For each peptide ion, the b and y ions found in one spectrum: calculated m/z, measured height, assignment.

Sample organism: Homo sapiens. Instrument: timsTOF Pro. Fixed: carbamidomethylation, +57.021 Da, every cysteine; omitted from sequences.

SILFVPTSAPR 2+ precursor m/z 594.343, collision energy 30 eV
pic 314.207 / 46 [b3+]
pic 430.241 / 32 [y4+]
pic 461.276 / 29 [b4+]
pic 560.344 / 41 [b5+]
pic 628.341 / 100 [y6+]
pic 727.410 / 42 [y7+]
pic 758.445 / 21 [b7+]
pic 874.478 / 32 [y8+]
pic 987.562 / 35 [y9+]

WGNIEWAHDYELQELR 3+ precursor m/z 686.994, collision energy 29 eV
pic 417.246 / 86 [y3+]
pic 600.278 / 92 [b5+]
pic 637.312 / 82 [y10++]
pic 658.388 / 57 [y5+]
pic 701.297 / 81 [b11++]
pic 730.352 / 100 [y11++]
pic 786.357 / 62 [b6+]
pic 851.415 / 66 [y13++]
pic 908.437 / 61 [y14++]
pic 936.947 / 90 [y15++]
pic 1065.521 / 46 [y8+]
pic 1202.580 / 39 [y9+]
pic 1273.617 / 33 [y10+]

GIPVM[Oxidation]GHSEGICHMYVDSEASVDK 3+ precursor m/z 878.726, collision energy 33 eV
pic 648.320 / 100 [y6+]
pic 708.350 / 24 [b7+]
pic 843.365 / 37 [b15++]
pic 924.424 / 55 [b9+]
pic 1112.511 / 77 [y10+]

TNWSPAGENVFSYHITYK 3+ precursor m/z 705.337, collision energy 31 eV
pic 216.098 / 52 [b2+]
pic 310.176 / 69 [y2+]
pic 331.187 / 36 [y5++]
pic 402.177 / 37 [b3+]
pic 411.224 / 52 [y3+]
pic 456.235 / 88 [y7++]
pic 489.209 / 88 [b4+]
pic 529.769 / 61 [y8++]
pic 661.367 / 38 [y5+]
pic 729.357 / 22 [y12++]
pic 764.875 / 43 [y13++]
pic 813.402 / 100 [y14++]
pic 824.430 / 26 [y6+]
pic 856.918 / 39 [y15++]
pic 902.918 / 47 [b16++]
pic 911.462 / 39 [y7+]
pic 949.957 / 48 [y16++]
pic 957.406 / 19 [b9+]
pic 1006.979 / 70 [y17++]
pic 1058.531 / 53 [y8+]
pic 1457.706 / 5 [y12+]

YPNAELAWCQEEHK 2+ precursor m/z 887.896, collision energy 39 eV
pic 375.166 / 16 [b3+]
pic 542.257 / 35 [y4+]
pic 575.246 / 100 [b5+]
pic 688.330 / 59 [b6+]
pic 830.346 / 46 [y6+]
pic 945.446 / 52 [b8+]
pic 1016.425 / 33 [y7+]
pic 1087.463 / 84 [y8+]